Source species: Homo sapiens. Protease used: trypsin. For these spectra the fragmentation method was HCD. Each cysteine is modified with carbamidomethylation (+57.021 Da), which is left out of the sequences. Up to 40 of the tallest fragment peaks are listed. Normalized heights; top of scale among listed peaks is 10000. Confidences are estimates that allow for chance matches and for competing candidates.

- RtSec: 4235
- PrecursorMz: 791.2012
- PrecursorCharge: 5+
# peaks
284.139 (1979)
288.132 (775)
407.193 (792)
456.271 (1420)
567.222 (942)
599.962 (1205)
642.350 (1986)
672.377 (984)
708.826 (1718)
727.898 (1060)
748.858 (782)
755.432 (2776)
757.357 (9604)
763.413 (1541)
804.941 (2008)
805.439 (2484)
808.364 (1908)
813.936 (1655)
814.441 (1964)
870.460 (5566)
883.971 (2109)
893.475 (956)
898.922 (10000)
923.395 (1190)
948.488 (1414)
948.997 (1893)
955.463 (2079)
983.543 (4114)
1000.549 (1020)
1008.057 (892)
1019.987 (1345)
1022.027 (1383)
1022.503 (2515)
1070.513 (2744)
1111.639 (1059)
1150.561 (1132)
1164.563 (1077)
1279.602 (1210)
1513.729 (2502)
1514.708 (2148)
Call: RLWWLDLKSGAQATWTELPWPHEKVDGALCMEK
Conf.: near certain
Formula: C181H271N47O49S2
Matched intensity: 85%
Backbone bonds with an ion: 21 of 32
Protein: Hemopexin (HPX, P02790)
Location: 379-411
Species: Homo sapiens
Order not fixed by the main ion series: R1-W3, S9-Q12, P19-W20, K24-V25, G27-L29, M31-K33
Peak assignments:
| m/z | ion |
|---|---|
| 898.922 | y15^2+ |
| 757.357 | y13^2+ |
| 870.460 | b6 |
| 983.543 | b7 |
| 755.432 | b5 |
| 1070.513 | y18^2+ |
| 1513.729 | y13 |
| 805.439 | b14-NH3^2+ |
| 955.463 | y16^2+ |
| 804.941 | b14-H2O^2+ |
| 642.350 | b4 |
| 284.139 | PW internal |
| 814.441 | b14^2+ 13C |
| 808.364 | y7 |
| 948.997 | b16-NH3^2+ |
| 708.826 | y12^2+ |
| 813.936 | b14^2+ |
| 763.413 | b13^2+ |
| 456.271 | b3 |
| 948.488 | b16-H2O^2+ |
| 1022.027 | b17^2+ |
| 1019.987 | y17^2+ |
| 1279.602 | y11 |
| 923.395 | y8 |
| 1150.561 | y10 |
| 727.898 | b12^2+ |
| 1111.639 | b8 |
| 567.222 | y4 |
| 407.193 | y3 |
| 748.858 | y13-NH3^2+ |
| 288.132 | TW internal |